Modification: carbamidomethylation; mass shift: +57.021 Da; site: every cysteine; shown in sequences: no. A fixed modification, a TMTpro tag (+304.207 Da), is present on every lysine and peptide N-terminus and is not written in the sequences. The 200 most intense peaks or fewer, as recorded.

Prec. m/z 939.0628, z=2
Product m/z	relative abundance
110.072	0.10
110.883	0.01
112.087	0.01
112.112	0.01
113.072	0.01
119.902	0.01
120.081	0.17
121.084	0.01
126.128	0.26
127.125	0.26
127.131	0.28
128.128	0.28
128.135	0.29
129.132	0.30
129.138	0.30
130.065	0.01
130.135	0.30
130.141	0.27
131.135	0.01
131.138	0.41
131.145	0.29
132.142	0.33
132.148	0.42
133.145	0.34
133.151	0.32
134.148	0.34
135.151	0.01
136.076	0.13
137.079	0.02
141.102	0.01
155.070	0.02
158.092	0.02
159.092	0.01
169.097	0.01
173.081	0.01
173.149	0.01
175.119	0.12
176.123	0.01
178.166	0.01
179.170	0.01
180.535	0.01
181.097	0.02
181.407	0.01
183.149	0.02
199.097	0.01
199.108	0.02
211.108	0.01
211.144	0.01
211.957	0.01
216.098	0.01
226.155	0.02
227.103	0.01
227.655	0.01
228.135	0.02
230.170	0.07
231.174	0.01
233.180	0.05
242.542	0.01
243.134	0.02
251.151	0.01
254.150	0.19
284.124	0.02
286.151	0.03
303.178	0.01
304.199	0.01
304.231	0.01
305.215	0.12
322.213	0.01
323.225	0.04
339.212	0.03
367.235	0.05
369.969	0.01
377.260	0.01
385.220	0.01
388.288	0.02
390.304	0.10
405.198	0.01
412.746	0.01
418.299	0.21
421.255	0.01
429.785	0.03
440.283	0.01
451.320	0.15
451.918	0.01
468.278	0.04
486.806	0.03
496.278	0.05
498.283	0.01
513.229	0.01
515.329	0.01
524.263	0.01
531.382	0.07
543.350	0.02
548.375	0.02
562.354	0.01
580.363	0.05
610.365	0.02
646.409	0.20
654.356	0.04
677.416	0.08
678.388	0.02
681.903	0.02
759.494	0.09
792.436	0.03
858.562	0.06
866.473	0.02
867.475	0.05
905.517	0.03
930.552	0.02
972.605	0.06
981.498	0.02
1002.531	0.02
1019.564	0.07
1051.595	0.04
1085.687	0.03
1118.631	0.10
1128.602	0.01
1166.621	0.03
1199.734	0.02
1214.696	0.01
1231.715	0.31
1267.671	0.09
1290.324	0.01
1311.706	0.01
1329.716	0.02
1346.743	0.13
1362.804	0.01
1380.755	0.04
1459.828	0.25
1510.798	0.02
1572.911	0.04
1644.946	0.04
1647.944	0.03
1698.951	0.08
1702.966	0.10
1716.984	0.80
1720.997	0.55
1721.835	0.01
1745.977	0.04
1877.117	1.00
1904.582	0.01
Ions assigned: 1877.117 -> parent, 132.148 -> tag reporter, 131.138 -> tag reporter, 133.145 -> tag reporter, 134.148 -> tag reporter, 132.142 -> tag reporter, 133.151 -> tag reporter, 1231.715 -> y10, 129.132 -> tag reporter, 129.138 -> tag reporter, 130.135 -> tag reporter, 128.135 -> tag reporter, 131.145 -> tag reporter, 127.131 -> tag reporter, 128.128 -> tag reporter, 130.141 -> tag reporter, 127.125 -> tag reporter, 126.128 -> tag reporter, 1459.828 -> y12, 418.299 -> b1, 646.409 -> b3, 136.076 -> immonium Y, 1346.743 -> y11, 175.119 -> y1, 305.215 -> cleaved tag, 390.304 -> a1, 1118.631 -> y9, 759.494 -> b4, 531.382 -> b2, 1019.564 -> y8, 858.562 -> b5, 972.605 -> b6, 1085.687 -> b7, 286.151 -> y2-NH3, 905.517 -> y7, 792.436 -> y6, 1199.734 -> b8, 1329.716 -> y11-NH3, 1002.531 -> y8-NH3, 930.552 -> parent-NH3++, 137.079 -> immonium Y iso1, 158.092 -> y1-NH3, 678.388 -> y5, 1362.804 -> b9, 303.178 -> y2, 515.329 -> y4, 440.283 -> int. IVNL, 385.220 -> y3-NH3, 112.087 -> immonium R-NH3, 1214.696 -> y10-NH3, 135.151 -> tag reporter, 131.135 -> tag reporter, 176.123 -> y1 iso1
Sequence: ILDIVNLNYIVQR
Posterior probability: 0.99
Runners-up: none found
Modified residues: only the fixed ones
Chemical formula: C80[13C]7H146N20[15N]2O23
Calculated monoisotopic mass: 1876.1107 Da
Precursor mass error: +0.2 ppm
Explained intensity: 68%
Cleavages seen: 11 of 12
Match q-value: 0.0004
From protein: ATP-binding cassette sub-family D member 1 (ABCD1, A0A9F2QVR2)
Position in protein: 589-601
Order taken from the database: I10-V11

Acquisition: Species of origin: Python bivittatus. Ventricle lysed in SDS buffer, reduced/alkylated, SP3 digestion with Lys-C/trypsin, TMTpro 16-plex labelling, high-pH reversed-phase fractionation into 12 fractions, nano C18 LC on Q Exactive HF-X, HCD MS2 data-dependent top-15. The sample: material: heart ventricle tissue; mixed: pooled feeding timepoints (TMT multiplex). Enzymatic digestion was performed using trypsin. Measured on Q Exactive HF-X. The software merged each recognised isotope cluster into one peak at charge 1.